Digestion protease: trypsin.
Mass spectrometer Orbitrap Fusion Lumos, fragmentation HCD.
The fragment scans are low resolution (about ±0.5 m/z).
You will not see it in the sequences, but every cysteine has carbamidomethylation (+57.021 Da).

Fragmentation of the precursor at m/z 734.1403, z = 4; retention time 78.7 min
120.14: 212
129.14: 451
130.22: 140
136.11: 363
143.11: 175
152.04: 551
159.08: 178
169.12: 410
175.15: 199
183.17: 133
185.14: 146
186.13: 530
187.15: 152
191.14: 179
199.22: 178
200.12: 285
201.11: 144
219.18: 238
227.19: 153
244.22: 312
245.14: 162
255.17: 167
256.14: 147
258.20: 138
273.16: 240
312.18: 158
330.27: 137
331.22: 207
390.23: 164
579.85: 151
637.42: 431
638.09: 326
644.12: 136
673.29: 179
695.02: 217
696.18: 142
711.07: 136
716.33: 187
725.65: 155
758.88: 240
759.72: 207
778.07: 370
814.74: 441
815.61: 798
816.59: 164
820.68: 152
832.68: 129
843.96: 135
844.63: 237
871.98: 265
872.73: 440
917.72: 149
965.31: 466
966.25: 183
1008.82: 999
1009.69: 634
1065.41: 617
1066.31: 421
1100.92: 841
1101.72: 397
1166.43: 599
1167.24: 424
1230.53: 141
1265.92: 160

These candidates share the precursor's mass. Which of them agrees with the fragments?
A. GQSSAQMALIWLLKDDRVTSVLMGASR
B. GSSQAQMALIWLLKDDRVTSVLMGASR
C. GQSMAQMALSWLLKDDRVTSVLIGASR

Candidate C. Matched b and y ions per candidate: 6 for A, 4 for B and 24 for C.

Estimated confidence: very likely
Alternative assignments: GQSMAQMALSWLLKDERVTSVLVGASR | long shot
Peak identities, taking the likeliest candidate: imm W at 159.08 | y1 at 175.15 | b2 at 186.13 | b3-H2O at 255.17 | b3 at 273.16 | y4 at 390.23 | y11++ at 579.85 | y12++ at 637.42 | y13++ at 695.02 | b7-H2O at 716.33 | y14++ at 758.88 | y21+++ at 778.07 | y15++ at 815.61 | y22+++ at 820.68 | y16++ at 871.98 | y17++ at 965.31 | y18++ at 1008.82 | y19++ at 1065.41 | y20++ at 1100.92 | y21++ at 1166.43 | y22++ at 1230.53 | y23++ at 1265.92